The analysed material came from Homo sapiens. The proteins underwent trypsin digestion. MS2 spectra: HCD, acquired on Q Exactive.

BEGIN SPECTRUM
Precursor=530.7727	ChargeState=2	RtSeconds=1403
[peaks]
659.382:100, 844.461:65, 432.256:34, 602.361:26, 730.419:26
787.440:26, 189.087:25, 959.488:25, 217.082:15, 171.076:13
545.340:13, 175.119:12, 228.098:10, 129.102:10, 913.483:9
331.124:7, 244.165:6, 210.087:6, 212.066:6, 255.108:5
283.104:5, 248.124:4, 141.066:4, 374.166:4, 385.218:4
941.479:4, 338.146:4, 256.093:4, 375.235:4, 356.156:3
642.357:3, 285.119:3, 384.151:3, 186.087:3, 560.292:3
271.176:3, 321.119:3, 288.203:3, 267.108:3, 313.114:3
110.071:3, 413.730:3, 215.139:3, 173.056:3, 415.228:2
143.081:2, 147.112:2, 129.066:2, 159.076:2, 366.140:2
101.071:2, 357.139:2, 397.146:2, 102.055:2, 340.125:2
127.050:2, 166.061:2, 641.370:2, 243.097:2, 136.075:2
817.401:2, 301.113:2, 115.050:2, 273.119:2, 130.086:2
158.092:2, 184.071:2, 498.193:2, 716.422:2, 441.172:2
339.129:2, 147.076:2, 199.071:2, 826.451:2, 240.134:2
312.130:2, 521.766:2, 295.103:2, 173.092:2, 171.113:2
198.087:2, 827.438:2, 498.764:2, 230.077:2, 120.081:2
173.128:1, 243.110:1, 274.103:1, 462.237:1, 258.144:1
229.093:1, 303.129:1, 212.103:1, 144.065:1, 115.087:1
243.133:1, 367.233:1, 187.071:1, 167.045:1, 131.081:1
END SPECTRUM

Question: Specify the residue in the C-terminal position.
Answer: That is arginine (R).

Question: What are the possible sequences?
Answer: TS(fo)GGAGGLGSLR
Assignment confidence: 90%

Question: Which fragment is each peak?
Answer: y7 at 659.382 | y10 at 844.461 | y4 at 432.256 | y6 at 602.361 | y8 at 730.419 | y9 at 787.440 | a2 at 189.087 | y11 at 959.488 | b2 at 217.082 | y5 at 545.340 | y1 at 175.119 | b4 at 331.124 | internal S(fo)GG-H2O at 212.066 | y9-H2O++ at 385.218 | y11-H2O at 941.479 | b3-H2O at 256.093 | y3 at 375.235 | y7-NH3 at 642.357 | b5-H2O at 384.151 | internal GGA at 186.087 | y2-NH3 at 271.176 | y2 at 288.203 | b4-H2O at 313.114 | y10-H2O++ at 413.730 | internal S(fo)G at 173.056 | y4-NH3 at 415.228 | internal GA at 129.066 | internal GA-CO at 101.071 | y7-H2O at 641.370 | internal S(fo)GGA at 301.113 | internal GG at 115.050 | y1-NH3 at 158.092 | b7-H2O at 498.193 | b6-H2O at 441.172 | b2-H2O at 199.071 | y10-H2O at 826.451 | internal LGS-H2O at 240.134 | p-H2O++ at 521.766 | internal GL at 171.113 | y10-NH3 at 827.438 | internal S(fo)GG at 230.077 | internal GGAG at 243.110 | b3 at 274.103 | internal LGS at 258.144 | a4 at 303.129

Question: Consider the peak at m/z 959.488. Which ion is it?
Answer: The ion y11 accounts for m/z 959.488: the last 11 residues (SGGAGGLGSLR), charge 1+.

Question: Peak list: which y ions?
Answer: y1, y2, y3, y4, y5, y6, y7, y8, y9, y10 and y11.

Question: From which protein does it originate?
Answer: Desmin (DES, P17661), residues 59 to 70.